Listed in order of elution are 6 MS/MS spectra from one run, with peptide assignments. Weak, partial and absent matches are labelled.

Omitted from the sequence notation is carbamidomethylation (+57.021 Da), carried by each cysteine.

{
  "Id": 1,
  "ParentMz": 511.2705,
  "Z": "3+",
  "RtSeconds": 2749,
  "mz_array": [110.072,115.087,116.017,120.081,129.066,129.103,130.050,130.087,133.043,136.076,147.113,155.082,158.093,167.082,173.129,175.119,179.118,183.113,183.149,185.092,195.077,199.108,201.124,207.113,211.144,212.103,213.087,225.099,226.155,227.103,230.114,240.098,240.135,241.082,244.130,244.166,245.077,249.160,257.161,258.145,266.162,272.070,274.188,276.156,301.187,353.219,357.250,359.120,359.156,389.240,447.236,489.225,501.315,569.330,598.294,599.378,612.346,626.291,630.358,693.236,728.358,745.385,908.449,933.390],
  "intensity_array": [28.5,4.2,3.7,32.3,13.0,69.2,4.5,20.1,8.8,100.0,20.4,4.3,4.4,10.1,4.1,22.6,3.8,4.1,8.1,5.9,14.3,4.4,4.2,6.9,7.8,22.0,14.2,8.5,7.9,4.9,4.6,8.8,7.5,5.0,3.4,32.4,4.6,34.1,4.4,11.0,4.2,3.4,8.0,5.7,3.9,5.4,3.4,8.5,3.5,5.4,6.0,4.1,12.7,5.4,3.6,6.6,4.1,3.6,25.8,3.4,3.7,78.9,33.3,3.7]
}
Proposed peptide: none found

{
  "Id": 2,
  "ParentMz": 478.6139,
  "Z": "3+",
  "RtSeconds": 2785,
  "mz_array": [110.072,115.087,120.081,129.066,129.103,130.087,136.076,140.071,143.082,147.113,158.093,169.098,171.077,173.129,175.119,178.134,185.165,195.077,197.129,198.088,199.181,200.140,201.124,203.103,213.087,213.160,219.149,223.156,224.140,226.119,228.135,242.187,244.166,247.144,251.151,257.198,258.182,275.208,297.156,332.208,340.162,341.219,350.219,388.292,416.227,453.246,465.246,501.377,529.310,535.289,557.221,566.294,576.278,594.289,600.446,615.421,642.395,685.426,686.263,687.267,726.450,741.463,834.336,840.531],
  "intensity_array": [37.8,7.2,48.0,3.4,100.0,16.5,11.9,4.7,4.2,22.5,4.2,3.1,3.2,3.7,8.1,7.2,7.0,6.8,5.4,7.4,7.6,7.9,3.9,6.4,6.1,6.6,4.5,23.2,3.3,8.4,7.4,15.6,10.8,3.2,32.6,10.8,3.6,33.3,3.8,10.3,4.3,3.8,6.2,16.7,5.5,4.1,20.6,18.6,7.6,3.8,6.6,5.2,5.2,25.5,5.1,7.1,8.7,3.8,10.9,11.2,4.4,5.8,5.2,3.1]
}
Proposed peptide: no peptide assigned

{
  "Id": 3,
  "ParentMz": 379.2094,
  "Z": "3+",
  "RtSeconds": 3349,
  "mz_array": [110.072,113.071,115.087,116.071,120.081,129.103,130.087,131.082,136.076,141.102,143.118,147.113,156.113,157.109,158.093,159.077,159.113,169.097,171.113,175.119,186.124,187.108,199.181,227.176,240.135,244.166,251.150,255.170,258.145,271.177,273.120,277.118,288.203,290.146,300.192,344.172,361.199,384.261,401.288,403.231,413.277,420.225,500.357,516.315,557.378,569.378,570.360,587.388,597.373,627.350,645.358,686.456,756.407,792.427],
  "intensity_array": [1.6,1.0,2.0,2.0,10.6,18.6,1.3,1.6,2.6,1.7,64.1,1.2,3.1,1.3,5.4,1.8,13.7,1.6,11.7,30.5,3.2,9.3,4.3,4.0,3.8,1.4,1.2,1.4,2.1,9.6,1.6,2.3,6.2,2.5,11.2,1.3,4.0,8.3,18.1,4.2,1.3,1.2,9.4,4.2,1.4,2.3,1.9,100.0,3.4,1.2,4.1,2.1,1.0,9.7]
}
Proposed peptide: ASGKFELLDR (prob. 99%)
Theoretical neutral mass: 1134.6033 Da
Precursor mass error: +2.7 ppm
Share of listed intensity explained: 19%
Backbone bonds with an ion: 7 of 9
Peak labels: F immonium (120.08); a2 (131.08); y1-H2O (157.11); y1-NH3 (158.09); b2 (159.08); y1 (175.12); y2-NH3 (273.12); y2 (290.15); y3 (403.23); y4 (516.32); y5-H2O (627.35); y5 (645.36); y6 (792.43)

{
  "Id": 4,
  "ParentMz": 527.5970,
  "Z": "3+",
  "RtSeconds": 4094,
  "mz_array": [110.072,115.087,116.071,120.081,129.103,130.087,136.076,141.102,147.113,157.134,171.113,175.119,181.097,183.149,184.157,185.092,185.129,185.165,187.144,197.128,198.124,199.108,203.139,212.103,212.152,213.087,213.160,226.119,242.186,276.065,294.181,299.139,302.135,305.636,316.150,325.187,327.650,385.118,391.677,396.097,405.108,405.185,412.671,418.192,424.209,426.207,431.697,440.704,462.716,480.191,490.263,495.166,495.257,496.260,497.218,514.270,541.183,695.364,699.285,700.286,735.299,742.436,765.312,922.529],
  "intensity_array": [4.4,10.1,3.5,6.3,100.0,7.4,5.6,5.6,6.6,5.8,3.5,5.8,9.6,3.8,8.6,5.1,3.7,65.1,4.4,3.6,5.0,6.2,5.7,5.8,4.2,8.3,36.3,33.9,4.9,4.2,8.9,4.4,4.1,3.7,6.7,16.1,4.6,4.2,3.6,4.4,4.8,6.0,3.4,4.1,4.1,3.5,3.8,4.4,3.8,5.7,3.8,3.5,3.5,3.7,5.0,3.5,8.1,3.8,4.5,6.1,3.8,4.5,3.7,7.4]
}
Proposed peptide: no reliable match

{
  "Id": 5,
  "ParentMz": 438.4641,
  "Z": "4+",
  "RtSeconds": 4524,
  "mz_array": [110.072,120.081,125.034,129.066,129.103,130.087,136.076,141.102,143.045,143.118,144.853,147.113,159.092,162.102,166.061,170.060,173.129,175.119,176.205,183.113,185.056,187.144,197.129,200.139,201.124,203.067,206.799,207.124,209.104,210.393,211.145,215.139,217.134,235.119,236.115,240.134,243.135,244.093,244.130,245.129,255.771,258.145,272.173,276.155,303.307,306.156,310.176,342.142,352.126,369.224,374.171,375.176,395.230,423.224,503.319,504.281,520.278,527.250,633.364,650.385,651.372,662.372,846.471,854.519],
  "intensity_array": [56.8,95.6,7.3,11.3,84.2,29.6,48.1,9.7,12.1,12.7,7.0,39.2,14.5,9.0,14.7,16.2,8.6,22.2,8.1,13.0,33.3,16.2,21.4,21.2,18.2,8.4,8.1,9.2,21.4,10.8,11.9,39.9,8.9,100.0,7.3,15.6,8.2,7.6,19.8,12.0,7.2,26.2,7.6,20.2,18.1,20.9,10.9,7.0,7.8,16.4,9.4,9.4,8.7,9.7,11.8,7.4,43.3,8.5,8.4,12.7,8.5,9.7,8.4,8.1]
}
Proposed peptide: no peptide assigned

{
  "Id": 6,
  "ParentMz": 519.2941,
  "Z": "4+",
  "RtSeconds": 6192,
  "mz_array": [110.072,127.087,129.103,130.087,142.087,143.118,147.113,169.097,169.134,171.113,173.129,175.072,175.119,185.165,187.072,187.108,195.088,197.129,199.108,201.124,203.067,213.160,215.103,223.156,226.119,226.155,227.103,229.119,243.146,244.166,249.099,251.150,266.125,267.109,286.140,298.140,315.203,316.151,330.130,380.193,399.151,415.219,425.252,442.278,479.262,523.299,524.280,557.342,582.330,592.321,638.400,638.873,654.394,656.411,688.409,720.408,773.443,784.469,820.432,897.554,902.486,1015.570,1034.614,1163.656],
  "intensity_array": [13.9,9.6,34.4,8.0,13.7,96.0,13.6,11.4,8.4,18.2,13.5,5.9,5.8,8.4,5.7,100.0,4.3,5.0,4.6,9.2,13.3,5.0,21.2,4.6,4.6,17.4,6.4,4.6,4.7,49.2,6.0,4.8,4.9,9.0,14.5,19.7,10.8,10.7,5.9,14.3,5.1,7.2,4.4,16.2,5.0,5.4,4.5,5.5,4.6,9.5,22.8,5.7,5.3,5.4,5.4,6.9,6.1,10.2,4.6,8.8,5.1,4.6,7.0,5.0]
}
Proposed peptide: unknown

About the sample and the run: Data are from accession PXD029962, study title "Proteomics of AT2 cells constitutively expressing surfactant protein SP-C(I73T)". The sample was prepared from Mus musculus. Recorded for this sample: strain: C57BL/6J; material: isolated lung alveolar type 2 cells; genotype: Sftpc I73T knock-in (I73T/CreERT). The protease here was trypsin. The instrument in this experiment was Q Exactive HF; ions were fragmented by HCD.